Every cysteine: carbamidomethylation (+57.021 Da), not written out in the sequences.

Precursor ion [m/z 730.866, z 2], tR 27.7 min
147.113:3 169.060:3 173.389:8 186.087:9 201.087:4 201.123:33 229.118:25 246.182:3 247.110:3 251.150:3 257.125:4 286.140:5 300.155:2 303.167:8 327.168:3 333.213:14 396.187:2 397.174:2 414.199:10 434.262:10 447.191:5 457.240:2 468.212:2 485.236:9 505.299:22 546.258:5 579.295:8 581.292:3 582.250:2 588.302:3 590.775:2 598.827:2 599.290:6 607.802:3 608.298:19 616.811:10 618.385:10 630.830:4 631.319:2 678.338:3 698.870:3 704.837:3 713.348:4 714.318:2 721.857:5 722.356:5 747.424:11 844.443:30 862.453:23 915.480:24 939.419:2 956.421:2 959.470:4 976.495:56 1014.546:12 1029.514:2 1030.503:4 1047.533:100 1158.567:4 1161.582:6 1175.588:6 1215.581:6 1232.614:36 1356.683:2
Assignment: DLGQANDEIATSVK (confidence 99%)
PTMs: none | Calculated monoisotopic mass: 1459.7155 Da | Explained intensity: 80% | Bond coverage: 12 of 13 | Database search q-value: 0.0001 | Protein: Inorganic pyrophosphatase (ppa, A0A0D8FST2) | Position in protein: 143-156 | Measured neutral mass: 1459.717 Da
Peak assignments: [(147.113, "y1"), (246.182, "y2"), (333.213, "y3"), (434.262, "y4"), (505.299, "y5"), (618.385, "y6"), (747.424, "y7"), (862.453, "y8"), (976.495, "y9"), (1047.533, "y10"), (1175.588, "y11"), (588.302, "y11^2+"), (1232.614, "y12"), (616.811, "y12^2+"), (229.118, "b2"), (286.140, "b3"), (414.199, "b4"), (485.236, "b5"), (844.443, "y8-H2O"), (959.470, "y9-NH3"), (1029.514, "y10-H2O"), (1030.503, "y10-NH3"), (1158.567, "y11-NH3"), (579.295, "y11-H2O^2+"), (1215.581, "y12-NH3"), (607.802, "y12-H2O^2+"), (608.298, "y12-NH3^2+"), (396.187, "b4-H2O"), (397.174, "b4-NH3"), (468.212, "b5-NH3"), (582.250, "b6-NH3"), (201.123, "a2"), (457.240, "a5"), (721.857, "p-H2O^2+"), (722.356, "p-NH3^2+"), (186.087, "int GQ"), (257.125, "int GQA")]

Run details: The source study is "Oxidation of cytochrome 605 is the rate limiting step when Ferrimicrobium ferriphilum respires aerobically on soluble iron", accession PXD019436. The sample was sourced from Ferrimicrobium acidiphilum DSM 19497. The enzyme used for digestion was trypsin. For these measurements the instrument was Orbitrap Fusion and fragmentation was done by HCD.